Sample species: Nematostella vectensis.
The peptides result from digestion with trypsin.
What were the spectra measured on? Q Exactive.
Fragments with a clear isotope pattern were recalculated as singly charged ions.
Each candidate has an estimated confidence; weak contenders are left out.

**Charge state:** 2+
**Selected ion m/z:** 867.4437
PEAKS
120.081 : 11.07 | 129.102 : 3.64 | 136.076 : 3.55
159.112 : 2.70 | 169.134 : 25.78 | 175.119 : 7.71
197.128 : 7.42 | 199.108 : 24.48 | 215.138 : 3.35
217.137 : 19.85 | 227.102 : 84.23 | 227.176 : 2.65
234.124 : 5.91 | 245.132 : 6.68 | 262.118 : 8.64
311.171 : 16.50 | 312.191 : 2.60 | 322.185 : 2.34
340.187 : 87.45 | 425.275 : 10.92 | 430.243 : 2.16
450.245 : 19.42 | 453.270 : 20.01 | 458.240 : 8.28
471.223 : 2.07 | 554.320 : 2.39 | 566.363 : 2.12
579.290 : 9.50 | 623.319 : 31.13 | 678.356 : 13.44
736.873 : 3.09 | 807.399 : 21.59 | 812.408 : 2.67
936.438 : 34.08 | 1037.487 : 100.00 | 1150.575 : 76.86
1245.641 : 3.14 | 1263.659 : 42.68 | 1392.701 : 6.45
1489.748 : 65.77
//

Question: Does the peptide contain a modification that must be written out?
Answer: Nope.

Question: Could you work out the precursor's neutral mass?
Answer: 1732.873 Da = 2 × (m/z − 1.00728).

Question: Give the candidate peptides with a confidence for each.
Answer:
- LMPEIITEEVEGAFR (prob. 99%)

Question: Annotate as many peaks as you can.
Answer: 175.119 -> y1 +R, 322.185 -> y2 +F, 450.245 -> y4 +GA, 579.290 -> y5 +E, 678.356 -> y6 +V, 807.399 -> y7 +E, 936.438 -> y8 +E, 1037.487 -> y9 +T, 1150.575 -> y10 +I, 1263.659 -> y11 +I, 1392.701 -> y12 +E, 1489.748 -> y13 +P, 245.132 -> b2 +LM, 471.223 -> b4 +PE, 1245.641 -> y11-H2O, 623.319 -> y11-H2O++, 736.873 -> y13-NH3++, 217.137 -> a2, 197.128 -> int(IT-H2O), 199.108 -> int(PE-CO), 215.138 -> int(IT), 227.102 -> int(PE), 227.176 -> int(II), 340.187 -> int(PEI), 453.270 -> int(PEII), 554.320 -> int(PEIIT), 120.081 -> F immonium

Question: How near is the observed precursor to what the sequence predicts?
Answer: m/z calculated: 867.4426. Resulting error: +1.3 ppm.

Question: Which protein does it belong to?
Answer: Dicer 1 (U3MHS9), residues 584 to 598.

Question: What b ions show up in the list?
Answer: b2 and b4.

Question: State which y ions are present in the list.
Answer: y1, y2, y4, y5, y6, y7, y8, y9, y10, y11, y12 and y13.